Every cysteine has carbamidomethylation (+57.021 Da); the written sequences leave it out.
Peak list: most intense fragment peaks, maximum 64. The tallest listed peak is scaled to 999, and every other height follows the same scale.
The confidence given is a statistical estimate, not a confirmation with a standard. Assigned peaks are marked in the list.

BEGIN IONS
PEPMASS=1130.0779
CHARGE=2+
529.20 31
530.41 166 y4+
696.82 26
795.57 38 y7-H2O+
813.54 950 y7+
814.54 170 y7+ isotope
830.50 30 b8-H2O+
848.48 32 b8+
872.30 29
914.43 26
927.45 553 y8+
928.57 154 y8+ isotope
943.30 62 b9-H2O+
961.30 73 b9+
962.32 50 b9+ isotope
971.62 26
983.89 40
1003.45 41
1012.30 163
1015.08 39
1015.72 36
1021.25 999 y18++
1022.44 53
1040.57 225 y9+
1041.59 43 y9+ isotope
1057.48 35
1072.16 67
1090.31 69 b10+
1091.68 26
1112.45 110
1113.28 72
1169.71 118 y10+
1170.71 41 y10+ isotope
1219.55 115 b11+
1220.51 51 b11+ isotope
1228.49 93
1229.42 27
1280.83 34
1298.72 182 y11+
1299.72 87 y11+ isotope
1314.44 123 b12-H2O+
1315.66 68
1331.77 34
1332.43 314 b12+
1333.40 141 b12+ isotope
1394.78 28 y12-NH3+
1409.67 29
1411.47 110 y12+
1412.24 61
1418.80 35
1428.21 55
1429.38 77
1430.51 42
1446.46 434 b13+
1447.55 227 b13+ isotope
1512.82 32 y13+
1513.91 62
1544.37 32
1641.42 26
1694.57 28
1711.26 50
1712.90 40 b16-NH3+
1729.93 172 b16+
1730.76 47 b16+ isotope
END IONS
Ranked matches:
1. AFPSSEQTLEELNPSVELLR 0.99
Molecular formula: C99H159N25O35; Calculated mass: 2258.1430 Da; Mass error: -0.8 ppm; Cleavages seen: 9 of 19; Measured neutral mass: 2258.141 Da; Residues the ladder does not order: A1-F2, P3-Q7, P14-V16, E17-R20

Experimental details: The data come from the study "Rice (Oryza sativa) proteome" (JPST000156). Derived from Oryza sativa. Enzymatic digestion was performed using trypsin. Spectrometer: LTQ Orbitrap. Fragment m/z values are accurate only to about 0.5.